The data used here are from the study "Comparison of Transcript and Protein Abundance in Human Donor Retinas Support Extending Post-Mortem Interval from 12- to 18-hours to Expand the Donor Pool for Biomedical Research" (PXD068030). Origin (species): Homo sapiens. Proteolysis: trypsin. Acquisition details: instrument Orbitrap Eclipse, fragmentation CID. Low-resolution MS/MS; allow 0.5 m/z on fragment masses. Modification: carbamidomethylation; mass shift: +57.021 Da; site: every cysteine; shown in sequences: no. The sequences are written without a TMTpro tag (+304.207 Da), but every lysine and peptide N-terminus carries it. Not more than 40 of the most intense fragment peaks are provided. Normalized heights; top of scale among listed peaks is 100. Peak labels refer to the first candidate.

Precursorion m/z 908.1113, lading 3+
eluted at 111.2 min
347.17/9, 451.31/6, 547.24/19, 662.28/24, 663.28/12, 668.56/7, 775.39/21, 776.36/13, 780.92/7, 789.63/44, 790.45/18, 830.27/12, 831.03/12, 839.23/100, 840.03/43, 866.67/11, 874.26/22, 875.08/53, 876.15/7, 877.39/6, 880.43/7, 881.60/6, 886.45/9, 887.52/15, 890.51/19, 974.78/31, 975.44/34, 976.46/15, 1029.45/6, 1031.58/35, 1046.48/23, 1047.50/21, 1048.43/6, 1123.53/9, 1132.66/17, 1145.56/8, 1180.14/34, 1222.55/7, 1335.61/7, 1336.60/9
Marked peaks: 839.23: b11++, 789.63: b10++, 975.44: y9, 974.78: b14++, 662.28: y6, 1046.48: y10, 874.26: b12++, 775.39: y7, 547.24: y5, 976.46: y9 iso1, 776.36: y7 iso1, 663.28: y6 iso1, 347.17: y3, 1123.53: b17-H2O++ or b17-NH3++, 886.45: y8-H2O, 1145.56: y11, 1335.61: b8, 1222.55: b7, 1029.45: y10-NH3
First choice: FYYADEELNQVAAELDSLDGR
Estimated confidence: fairly high, 90%
PTMs: only the fixed ones; Monoisotopic mass: 2721.3094 Da; Mass error: +1.0 ppm; Intensity explained: 54%; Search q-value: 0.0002; Protein match: Lateral signaling target protein 2 homolog (ZFYVE28, Q9HCC9); Organism: Homo sapiens